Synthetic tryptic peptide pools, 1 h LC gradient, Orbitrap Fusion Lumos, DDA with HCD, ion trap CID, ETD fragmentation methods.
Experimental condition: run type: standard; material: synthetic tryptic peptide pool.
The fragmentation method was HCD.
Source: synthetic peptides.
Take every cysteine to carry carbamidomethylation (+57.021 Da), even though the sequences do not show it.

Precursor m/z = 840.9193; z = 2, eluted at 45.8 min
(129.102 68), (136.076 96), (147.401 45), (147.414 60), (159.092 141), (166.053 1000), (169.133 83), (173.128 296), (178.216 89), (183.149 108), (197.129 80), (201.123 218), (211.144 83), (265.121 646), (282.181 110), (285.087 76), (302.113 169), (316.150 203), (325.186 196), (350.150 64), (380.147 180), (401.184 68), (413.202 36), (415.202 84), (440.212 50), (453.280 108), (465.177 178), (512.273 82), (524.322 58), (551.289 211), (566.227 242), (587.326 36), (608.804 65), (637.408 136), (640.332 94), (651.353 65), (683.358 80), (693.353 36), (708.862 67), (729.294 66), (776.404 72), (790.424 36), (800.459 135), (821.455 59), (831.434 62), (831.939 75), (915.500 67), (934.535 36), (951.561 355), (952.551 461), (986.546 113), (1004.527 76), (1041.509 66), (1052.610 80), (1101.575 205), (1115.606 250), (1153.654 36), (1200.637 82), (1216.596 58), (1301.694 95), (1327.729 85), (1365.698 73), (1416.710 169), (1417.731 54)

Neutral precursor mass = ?
Result 1679.824 Da; calc: (m/z − 1.00728) × 2.

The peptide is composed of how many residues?
The peptide is 14 residues long.

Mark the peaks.
mz,ion
166.053,y1+ +M(ox)
265.121,y2+ +V
380.147,y3+ +D
566.227,y4+ +W
729.294,y5+ +Y
1041.509,y8+ +KAL
1365.698,y11+ +PVQ
683.358,y11++
201.123,b2+ +SL
316.150,b3+ +D
413.202,b4+ +P
512.273,b5+ +V
640.332,b6+ +Q
952.551,b9+ +KAL
1115.606,b10+ +Y
1301.694,b11+ +W
651.353,b11++
1416.710,b12+ +D
708.862,b12++
821.455,b8-H2O+
934.535,b9-H2O+
173.128,a2+
169.133,int. PV-CO
197.129,int. PV
302.113,int. WD
325.186,int. PVQ
350.150,int. YW
401.184,int. WDV
440.212,int. DPVQ
453.280,int. PVQK
465.177,int. YWD
524.322,int. PVQKA
637.408,int. PVQKAL
136.076,imm. Y
159.092,imm. W
1417.731,b12+ isotope

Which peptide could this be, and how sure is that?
{"SLDPVQKALYWDVM(ox)": "99%"}

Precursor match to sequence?
The calculated m/z is 840.9187, so the error is +0.7 ppm.

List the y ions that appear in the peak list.
y1, y2, y3, y4, y5, y8 and y11.